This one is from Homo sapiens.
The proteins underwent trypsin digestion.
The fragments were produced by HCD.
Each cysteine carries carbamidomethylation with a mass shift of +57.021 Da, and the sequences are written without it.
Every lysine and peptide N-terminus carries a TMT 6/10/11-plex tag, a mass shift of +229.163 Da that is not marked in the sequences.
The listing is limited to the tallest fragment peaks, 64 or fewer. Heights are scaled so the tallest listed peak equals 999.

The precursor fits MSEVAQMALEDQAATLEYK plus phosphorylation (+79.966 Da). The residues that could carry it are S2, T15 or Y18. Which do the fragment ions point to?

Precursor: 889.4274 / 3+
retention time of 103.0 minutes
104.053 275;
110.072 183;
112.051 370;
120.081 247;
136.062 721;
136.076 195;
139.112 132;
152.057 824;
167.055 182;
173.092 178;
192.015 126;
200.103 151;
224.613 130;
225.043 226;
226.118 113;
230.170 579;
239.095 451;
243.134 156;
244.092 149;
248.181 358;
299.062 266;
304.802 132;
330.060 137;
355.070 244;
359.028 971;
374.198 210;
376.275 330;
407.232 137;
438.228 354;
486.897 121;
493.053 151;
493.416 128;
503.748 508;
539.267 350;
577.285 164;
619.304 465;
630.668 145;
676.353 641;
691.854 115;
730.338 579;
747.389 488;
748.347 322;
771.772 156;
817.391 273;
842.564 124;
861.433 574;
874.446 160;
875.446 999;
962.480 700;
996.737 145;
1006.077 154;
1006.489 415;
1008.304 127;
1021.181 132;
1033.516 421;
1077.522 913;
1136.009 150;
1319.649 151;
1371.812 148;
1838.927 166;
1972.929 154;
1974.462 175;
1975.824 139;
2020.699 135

Judged by y2 at 619.304, y3 at 748.347 and y4 at 861.433, the fit is to Y18 and not to T15. The evidence from b6 at 875.446, y5 at 962.480 and b8 at 1077.522 fits Y18 and not S2. MSEVAQMALEDQAATLEY[+79.9663]K, modified at Y18.

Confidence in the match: 90%
Annotation: 104.05 (immonium M), 136.08 (immonium Y), 173.09 (internal AT), 200.10 (internal AQ), 230.17 (cleaved tag), 243.13 (internal LE), 244.09 (internal DQ), 376.28 (y1), 577.29 (b3), 619.30 (y2), 676.35 (b4), 730.34 (y3-H2O), 747.39 (b5), 748.35 (y3), 861.43 (y4), 875.45 (b6), 962.48 (y5), 1006.49 (b7), 1033.52 (y6), 1077.52 (b8), 1319.65 (b10), 1972.93 (y15-H2O)